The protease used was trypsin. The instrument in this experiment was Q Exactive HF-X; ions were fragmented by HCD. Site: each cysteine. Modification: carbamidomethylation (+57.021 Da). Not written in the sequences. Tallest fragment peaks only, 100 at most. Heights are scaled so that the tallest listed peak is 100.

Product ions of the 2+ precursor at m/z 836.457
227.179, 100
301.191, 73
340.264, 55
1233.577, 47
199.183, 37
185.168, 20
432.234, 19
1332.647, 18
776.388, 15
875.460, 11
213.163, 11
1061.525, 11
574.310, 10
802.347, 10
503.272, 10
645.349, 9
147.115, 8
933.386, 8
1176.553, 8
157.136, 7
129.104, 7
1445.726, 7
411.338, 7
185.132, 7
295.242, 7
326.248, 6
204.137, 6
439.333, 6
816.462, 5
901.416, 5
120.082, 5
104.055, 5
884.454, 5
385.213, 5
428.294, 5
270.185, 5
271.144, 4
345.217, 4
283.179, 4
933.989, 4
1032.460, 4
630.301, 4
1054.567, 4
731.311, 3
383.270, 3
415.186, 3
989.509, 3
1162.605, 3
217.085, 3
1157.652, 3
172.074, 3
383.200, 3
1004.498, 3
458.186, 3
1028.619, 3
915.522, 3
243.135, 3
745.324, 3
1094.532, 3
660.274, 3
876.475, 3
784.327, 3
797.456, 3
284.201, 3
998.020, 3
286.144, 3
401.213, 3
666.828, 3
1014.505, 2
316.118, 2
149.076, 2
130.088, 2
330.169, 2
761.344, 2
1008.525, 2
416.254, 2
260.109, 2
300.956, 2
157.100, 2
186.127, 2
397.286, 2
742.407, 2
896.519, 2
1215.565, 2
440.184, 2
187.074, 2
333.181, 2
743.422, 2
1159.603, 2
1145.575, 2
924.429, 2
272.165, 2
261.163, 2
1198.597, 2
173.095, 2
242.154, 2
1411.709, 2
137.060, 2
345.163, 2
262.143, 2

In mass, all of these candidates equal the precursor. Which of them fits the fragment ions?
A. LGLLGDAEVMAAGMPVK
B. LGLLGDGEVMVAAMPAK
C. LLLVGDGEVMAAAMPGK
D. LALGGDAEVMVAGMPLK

C, namely LLLVGDGEVMAAAMPGK. The counts of b and y ions that match are 4 for A, 3 for B, 21 for C and 2 for D.

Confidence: very strong, 99%
Assignments:
mz,ion
147.12,y(1)+
204.14,y(2)+
301.19,y(3)+
432.23,y(4)+
503.27,y(5)+
574.31,y(6)+
645.35,y(7)+
776.39,y(8)+
875.46,y(9)+
1004.50,y(10)+
1061.53,y(11)+
1176.55,y(12)+
1233.58,y(13)+
1332.65,y(14)+
666.83,y(14)++
1445.73,y(15)+
227.18,b(2)+
340.26,b(3)+
439.33,b(4)+
797.46,b(8)+
896.52,b(9)+
129.10,y(1)-H2O+
130.09,y(1)-NH3+
186.13,y(2)-H2O+
283.18,y(3)-H2O+
1215.57,y(13)-H2O+
199.18,a(2)+
411.34,a(4)+
157.10,int. VG
185.17,int. LV-CO
187.07,int. GE
213.16,int. LV
270.19,int. LVG
286.14,int. GEV
326.25,int. LLV
345.16,int. MAAA
383.27,int. LLVG
385.21,int. LVGD
104.06,immonium M